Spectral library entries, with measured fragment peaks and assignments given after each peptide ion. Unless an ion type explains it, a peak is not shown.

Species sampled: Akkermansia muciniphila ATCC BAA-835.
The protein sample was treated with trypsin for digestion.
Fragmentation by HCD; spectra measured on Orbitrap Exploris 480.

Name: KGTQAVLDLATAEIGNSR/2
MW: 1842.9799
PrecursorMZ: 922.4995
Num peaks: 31
175.118 87 y1
358.170 77 int(GTQA)
398.206 92 b4-NH3
415.233 68 b4
433.216 182 y4
468.262 74 b5-H2O
469.239 103 b5-NH3
486.269 188 b5
546.301 247 y5
557.341 142 a6
567.326 93 b6-H2O
568.312 88 b6-NH3
585.335 467 b6
675.343 144 y6
698.419 284 b7
746.377 187 y7
813.448 373 b8
847.429 380 y8
913.491 510 prec-H2O++
918.466 570 y9
926.536 180 b9
997.568 173 b10
1031.548 604 y10
1146.577 703 y11
1259.661 999 y12
1298.705 115 b13
1358.726 480 y13
1411.791 68 b14
1429.771 303 y14
1557.814 77 y15
1715.907 87 y17
Estimated confidence: confident, 99%

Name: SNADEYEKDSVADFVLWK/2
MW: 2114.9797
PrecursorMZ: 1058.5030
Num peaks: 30
120.081 256 immonium F
129.102 305 y1-H2O
130.086 102 y1-NH3
147.113 261 y1
159.092 508 immonium W
202.082 246 b2
273.120 104 b3
316.165 134 y2-NH3
333.192 999 y2
388.146 196 b4
446.276 607 y3
517.189 253 b5
545.346 145 y4
680.251 125 b6
692.414 306 y5
712.794 407 b13++
786.326 178 b14++
807.438 132 y6
809.287 112 b7
878.480 216 y7
1052.413 186 b9
1064.572 175 y9
1179.606 308 y10
1238.525 121 b11
1307.700 242 y11
1424.587 239 b13
1436.740 155 y12
1437.746 157 y12 isotope
1571.664 94 b14
1670.740 93 b15
Estimated confidence: confident, 99%

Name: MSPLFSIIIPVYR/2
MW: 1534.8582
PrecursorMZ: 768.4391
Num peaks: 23
104.053 87 immonium M
120.081 342 immonium F
136.076 175 immonium Y
175.119 97 y1
183.149 446 int(PL-CO)
211.144 396 int(PL)
233.165 183 int(LF-CO)
261.160 363 int(LF)
298.122 129 b3-H2O
298.174 115 int(SPL)
358.213 189 int(PLF)
429.214 85 b4
445.244 187 int(SPLF)
517.276 83 y4-NH3
534.303 498 y4
647.388 361 y5
659.396 145 y11++
760.474 821 y6
873.561 365 y7
960.590 999 y8
1107.656 855 y9
1220.738 159 y10
1317.812 94 y11
Estimated confidence: confident, 99%

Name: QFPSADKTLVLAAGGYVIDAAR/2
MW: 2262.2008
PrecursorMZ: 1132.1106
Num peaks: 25
175.119 81 y1
248.139 96 a2
276.134 52 b2
317.193 178 y3
371.157 159 int(PSAD)
432.222 49 y4
499.251 134 int(PSADK)
809.476 44 y16++
858.399 68 b8-NH3
864.462 45 y8
875.422 71 b8
921.479 211 y9
988.509 43 b9
992.516 267 y10
994.544 279 y20++
995.046 425 y20++ isotope
1063.553 319 y11
1070.557 48 b10-NH3
1087.585 57 b10
1123.601 999 prec-NH3++
1176.638 377 y12
1275.707 208 y13
1388.792 119 y14
1489.834 160 y15
1617.940 56 y16
Estimated confidence: confident, 99%